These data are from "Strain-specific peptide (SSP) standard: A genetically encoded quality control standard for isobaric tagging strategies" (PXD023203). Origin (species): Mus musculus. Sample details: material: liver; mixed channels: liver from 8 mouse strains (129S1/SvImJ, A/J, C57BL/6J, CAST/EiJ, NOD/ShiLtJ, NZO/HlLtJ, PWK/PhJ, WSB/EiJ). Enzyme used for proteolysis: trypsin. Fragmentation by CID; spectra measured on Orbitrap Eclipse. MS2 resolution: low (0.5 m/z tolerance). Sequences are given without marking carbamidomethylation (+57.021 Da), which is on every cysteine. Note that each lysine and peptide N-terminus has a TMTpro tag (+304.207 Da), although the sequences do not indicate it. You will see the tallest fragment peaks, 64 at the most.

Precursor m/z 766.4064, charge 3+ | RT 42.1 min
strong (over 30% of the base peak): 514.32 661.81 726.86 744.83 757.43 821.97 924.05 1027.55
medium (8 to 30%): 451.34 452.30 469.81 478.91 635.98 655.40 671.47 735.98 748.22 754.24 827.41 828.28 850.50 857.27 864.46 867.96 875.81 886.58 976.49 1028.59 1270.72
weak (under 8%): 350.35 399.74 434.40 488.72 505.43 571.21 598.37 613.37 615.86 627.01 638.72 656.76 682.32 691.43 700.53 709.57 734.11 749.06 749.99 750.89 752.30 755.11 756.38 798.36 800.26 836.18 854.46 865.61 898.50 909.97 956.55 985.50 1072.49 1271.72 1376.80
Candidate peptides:
1. T(+27.99)HQVSAAPTSSAGDGFK | highly likely, 90%
Modifications: formylation on T1
Formula: C87[13C]14H159N23[15N]4O33
Monoisotopic mass: 2296.1945 Da
Precursor error: +1.3 ppm
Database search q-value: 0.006
Source protein: Sterol carrier protein 2 (Scp2, P32020)
Protein's organism: Mus musculus
Neutral mass: 2296.197 Da
Stretches of unproven order: T1-H2, S5-A6, P8-T9, G13-D14
Assignments:
451.34  y(1)
598.37  y(2)
655.40  y(3)
827.41  y(5)
898.50  y(6)
985.50  y(7)
1072.49  y(8)
1270.72  y(10)
635.98  y(10)²⁺
571.21  b(2)
350.35  b(3)²⁺
798.36  b(4)
399.74  b(4)²⁺
956.55  b(6)
478.91  b(6)²⁺
1027.55  b(7)
514.32  b(7)²⁺
613.37  b(9)²⁺
656.76  b(10)²⁺
700.53  b(11)²⁺
735.98  b(12)²⁺
821.97  b(14)²⁺
850.50  b(15)²⁺
924.05  b(16)²⁺
682.32  b(3)-NH3
691.43  b(11)-H2O²⁺
726.86  b(12)-H2O²⁺
671.47  y(11)²⁺ or a(3)
828.28  y(5)+i
1028.59  b(7)+i
1271.72  y(10)+i